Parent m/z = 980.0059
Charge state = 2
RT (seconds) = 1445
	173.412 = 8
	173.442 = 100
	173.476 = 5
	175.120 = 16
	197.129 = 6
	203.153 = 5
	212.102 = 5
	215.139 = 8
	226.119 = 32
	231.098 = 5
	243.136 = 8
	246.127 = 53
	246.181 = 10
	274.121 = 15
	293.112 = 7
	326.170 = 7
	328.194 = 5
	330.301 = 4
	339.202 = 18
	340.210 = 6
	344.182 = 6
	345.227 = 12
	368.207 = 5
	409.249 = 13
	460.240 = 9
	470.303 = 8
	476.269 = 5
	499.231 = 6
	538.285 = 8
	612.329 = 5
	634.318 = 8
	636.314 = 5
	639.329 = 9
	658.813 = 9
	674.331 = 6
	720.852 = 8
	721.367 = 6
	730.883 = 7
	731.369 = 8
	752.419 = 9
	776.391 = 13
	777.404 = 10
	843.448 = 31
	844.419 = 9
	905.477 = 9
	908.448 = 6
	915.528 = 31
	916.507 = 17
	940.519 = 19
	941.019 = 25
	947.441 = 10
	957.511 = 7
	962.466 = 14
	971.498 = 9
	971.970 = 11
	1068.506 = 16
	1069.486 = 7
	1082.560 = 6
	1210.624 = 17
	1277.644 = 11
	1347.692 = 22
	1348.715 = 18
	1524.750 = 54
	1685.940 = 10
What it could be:
#1 C(+57.02)IPQIHGASKDTLEYVK	99%
Molecular formula: C86H139N23O27S | Theoretical neutral mass: 1957.9931 Da | Precursor error: +2.1 ppm | Explained intensity: 31%
Explained peaks:
m/z 246.181: y2
m/z 409.249: y3
m/z 538.285: y4
m/z 752.419: y6
m/z 1082.560: y9
m/z 1210.624: y11
m/z 1347.692: y12
m/z 730.883: y13++
m/z 843.448: y15++
m/z 274.121: b2
m/z 499.231: b4
m/z 612.329: b5
m/z 731.369: b6-H2O
m/z 947.441: b9-NH3
m/z 246.127: a2
m/z 971.498: parent-NH3++
m/z 326.170: TLE-H2O internal
m/z 339.202: IPQ internal
m/z 344.182: TLE internal

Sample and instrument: Organism: Fusobacterium nucleatum subsp. nucleatum ATCC 23726. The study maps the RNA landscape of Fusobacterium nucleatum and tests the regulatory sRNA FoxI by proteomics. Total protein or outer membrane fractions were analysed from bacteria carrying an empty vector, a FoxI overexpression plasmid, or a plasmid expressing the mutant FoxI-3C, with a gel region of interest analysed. Sample conditions: strain: ATCC 23726. The protein sample was treated with trypsin for digestion. Fragment spectra were generated by HCD and measured on Orbitrap Fusion.